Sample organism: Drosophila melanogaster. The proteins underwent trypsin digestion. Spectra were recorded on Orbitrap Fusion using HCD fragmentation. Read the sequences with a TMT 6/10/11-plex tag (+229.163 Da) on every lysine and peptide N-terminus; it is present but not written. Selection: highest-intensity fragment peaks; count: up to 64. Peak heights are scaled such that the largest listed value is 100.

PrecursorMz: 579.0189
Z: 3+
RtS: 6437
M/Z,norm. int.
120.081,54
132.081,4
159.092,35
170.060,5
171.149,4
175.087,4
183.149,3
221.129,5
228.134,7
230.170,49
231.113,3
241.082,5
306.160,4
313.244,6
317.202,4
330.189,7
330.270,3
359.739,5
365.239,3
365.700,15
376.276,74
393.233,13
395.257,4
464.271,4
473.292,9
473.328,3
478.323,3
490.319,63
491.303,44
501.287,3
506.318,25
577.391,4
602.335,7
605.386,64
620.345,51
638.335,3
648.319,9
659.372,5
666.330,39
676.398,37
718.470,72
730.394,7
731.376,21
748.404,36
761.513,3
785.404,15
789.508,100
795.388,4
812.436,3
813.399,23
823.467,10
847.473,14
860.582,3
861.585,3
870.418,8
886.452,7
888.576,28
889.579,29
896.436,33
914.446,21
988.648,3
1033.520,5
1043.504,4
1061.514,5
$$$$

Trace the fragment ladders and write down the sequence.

The neutral mass calculated from the precursor m/z 579.0189 and charge 3+ is 1734.035 Da.

y-ion ladder, read starting at the C-terminus, from H2O plus a proton (19.018):
y1 376.276: +357.258 = K(+229.16)
y2 491.303: +115.027 = D
y3 620.345: +129.042 = E
y4 748.404: +128.059 = Q
y5 847.473: +99.069 = V
The last y ion falls 887.57 short of MH+, which corresponds to a gap of unknown composition

The b series is read from the N-terminus and starts from a proton (1.007):
b1 393.233: +392.226 = Y with the terminal +229.16
b2 506.318: +113.085 = L/I
b3 605.386: +99.068 = V
b4 718.470: +113.084 = L/I
b5 789.508: +71.038 = A
b6 888.576: +99.068 = V

Peptide match YLVLAVVQEDK; calc. mass 1734.033 Da. The ladders do not distinguish L from I.

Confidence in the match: confident
Annotation:
| m/z | ion |
|---|---|
| 228.134 | VQ internal |
| 230.170 | tag ion |
| 365.239 | a1 |
| 365.700 | y4-H2O++ |
| 376.276 | y1 |
| 393.233 | b1 |
| 473.292 | y2-H2O |
| 478.323 | a2 |
| 491.303 | y2 |
| 506.318 | b2 |
| 577.391 | a3 |
| 602.335 | y3-H2O |
| 605.386 | b3 |
| 620.345 | y3 |
| 718.470 | b4 |
| 730.394 | y4-H2O |
| 731.376 | y4-NH3 |
| 748.404 | y4 |
| 761.513 | a5 |
| 789.508 | b5 |
| 847.473 | y5 |
| 860.582 | a6 |
| 861.585 | a6 iso1 |
| 888.576 | b6 |
| 889.579 | b6 iso1 |